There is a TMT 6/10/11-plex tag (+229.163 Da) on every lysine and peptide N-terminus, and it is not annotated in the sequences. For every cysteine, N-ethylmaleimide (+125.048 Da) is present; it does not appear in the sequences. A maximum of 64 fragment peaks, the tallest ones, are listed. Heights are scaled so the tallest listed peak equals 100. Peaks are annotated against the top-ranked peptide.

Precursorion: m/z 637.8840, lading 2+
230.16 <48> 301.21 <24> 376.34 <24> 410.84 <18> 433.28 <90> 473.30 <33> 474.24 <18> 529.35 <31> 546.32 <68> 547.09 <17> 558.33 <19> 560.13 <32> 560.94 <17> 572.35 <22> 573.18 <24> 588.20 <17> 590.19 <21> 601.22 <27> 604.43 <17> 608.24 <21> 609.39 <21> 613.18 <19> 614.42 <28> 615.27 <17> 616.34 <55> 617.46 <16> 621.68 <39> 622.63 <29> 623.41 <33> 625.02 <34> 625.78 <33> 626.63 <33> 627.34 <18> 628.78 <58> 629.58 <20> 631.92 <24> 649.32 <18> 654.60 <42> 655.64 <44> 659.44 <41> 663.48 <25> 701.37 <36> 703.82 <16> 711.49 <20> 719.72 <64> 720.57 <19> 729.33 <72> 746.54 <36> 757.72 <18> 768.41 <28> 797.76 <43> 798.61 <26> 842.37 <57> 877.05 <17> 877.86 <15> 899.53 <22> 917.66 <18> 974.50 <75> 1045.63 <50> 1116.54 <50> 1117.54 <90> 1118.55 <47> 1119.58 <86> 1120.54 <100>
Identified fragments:
376.34	y1
433.28	y2
546.32	y3
659.44	y4
746.54	y5
974.50	y6
301.21	b1
616.34	b3
729.33	b4
842.37	b5
899.53	b6
588.20	a3
529.35	b2 or y3-NH3
628.78	precursor-H2O++
617.46	b3 isotope
Candidate sequences: {"ACSLLGK": "secure, 99%"}
Molecular formula: C51[13C]8H101N11[15N]2O15S
Share of listed intensity explained: 31%
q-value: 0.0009
Measured neutral mass: 1273.753 Da

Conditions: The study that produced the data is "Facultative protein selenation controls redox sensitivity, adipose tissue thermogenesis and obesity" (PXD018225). Species sampled: Mus musculus. Digested with trypsin. The fragmentation method was CID, and the measurements were made on LTQ Orbitrap Velos. Fragments were measured at unit resolution, so match them within 0.5 m/z.